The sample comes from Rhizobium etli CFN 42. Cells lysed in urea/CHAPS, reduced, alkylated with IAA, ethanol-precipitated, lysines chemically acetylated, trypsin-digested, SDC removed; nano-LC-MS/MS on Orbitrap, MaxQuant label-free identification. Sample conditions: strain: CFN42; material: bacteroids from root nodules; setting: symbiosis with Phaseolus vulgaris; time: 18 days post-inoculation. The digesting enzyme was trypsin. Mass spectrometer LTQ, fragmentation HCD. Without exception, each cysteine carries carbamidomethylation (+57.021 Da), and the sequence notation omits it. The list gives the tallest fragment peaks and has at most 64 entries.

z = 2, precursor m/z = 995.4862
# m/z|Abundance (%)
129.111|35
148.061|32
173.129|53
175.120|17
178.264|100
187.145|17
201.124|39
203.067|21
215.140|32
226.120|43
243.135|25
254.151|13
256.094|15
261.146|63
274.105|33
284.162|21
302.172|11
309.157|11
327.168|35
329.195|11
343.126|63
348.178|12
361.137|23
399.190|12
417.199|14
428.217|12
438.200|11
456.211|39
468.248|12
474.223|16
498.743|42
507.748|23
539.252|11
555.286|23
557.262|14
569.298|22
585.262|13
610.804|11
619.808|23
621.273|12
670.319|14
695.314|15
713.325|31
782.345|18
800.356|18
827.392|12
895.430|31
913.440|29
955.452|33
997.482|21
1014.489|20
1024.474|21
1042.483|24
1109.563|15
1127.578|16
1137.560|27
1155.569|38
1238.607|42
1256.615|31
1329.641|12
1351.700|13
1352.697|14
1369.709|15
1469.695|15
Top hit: LEPQTGGGSGASITISDASIE (prob. 0.99)
Mods: none; Chemical formula: C82H136N22O35; Calculated mass: 1988.9538 Da; Explained intensity: 46%; Bonds covered: 12 of 20; From protein: Uncharacterized protein (RHE_PD00077, Q8KL06); Location: 131-151; Taxon: Rhizobium etli; Order not fixed by the main ion series: L1-E2, P3-Q4, G6-S9, G10-A11, S16-A18
Assigned peaks:
| m/z | ion |
|---|---|
| 148.061 | y1+ |
| 215.140 | a2+ |
| 243.135 | b2+ |
| 256.094 | int(SDA-H2O) |
| 261.146 | y2+ |
| 274.105 | int(SDA) |
| 284.162 | int(SIT-H2O) |
| 302.172 | int(SIT) |
| 309.157 | int(PQT-H2O) |
| 327.168 | int(PQT) |
| 348.178 | y3+ |
| 361.137 | int(SDAS) |
| 417.199 | int(TISD) |
| 456.211 | int(EPQT) |
| 468.248 | b4+ |
| 569.298 | b5+ |
| 621.273 | y6+ |
| 827.392 | b9+ |
| 955.452 | b11+ |
| 1014.489 | a12+ |
| 1024.474 | b12-H2O+ |
| 1042.483 | b12+ |
| 1127.578 | a13+ |
| 1137.560 | b13-H2O+ |
| 1155.569 | b13+ |
| 1238.607 | b14-H2O+ |
| 1256.615 | b14+ |
| 1351.700 | b15-H2O+ |
| 1352.697 | b15-H2O+ isotope |
| 1369.709 | b15+ |